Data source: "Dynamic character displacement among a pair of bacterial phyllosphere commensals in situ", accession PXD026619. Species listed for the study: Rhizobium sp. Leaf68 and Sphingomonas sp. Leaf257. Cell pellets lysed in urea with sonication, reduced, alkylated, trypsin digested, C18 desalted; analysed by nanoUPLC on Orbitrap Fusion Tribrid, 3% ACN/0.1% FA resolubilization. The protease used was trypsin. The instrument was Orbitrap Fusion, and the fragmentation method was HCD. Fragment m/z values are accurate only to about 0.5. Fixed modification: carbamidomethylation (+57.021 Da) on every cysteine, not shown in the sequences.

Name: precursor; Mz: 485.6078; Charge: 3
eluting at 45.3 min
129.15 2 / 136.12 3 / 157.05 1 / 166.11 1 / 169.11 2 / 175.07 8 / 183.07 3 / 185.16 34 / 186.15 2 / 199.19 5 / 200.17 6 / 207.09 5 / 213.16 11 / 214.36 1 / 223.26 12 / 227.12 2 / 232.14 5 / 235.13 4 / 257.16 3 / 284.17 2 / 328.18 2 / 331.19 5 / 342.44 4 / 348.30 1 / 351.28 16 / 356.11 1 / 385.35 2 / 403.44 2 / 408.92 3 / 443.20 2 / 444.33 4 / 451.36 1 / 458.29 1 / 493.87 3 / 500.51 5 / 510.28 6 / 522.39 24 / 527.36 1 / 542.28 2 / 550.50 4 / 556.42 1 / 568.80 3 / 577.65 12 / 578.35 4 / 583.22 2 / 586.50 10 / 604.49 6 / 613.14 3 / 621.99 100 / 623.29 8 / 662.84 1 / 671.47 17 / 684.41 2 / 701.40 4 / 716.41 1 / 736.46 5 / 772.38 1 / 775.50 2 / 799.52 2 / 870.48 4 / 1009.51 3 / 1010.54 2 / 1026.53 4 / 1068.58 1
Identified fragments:
y1+ 175.07
y2+ 331.19
y5+ 701.40
y5++ 351.28
y7++ 444.33
y8++ 493.87
y9++ 522.39
y10++ 586.50
y11++ 621.99
y12++ 671.47
b2+ 213.16
b3+ 284.17
y5-NH3+ 684.41
y7-NH3+ 870.48
y9-NH3+ 1026.53
b8-H2O+ 736.46
a2+ 185.16
y10-H2O++ or y10-NH3++ 577.65
Possible sequences:
#1 LVAQGVADQLERR - 99%
Mods: none
Theoretical neutral mass: 1453.8001 Da
Mass error: +1.0 ppm
Backbone bonds with an ion: 9 of 12
From protein: 30S ribosomal protein S3 (rpsC, A0ABU5LVW4)
Position in protein: 115-127
Observed mass: 1453.802 Da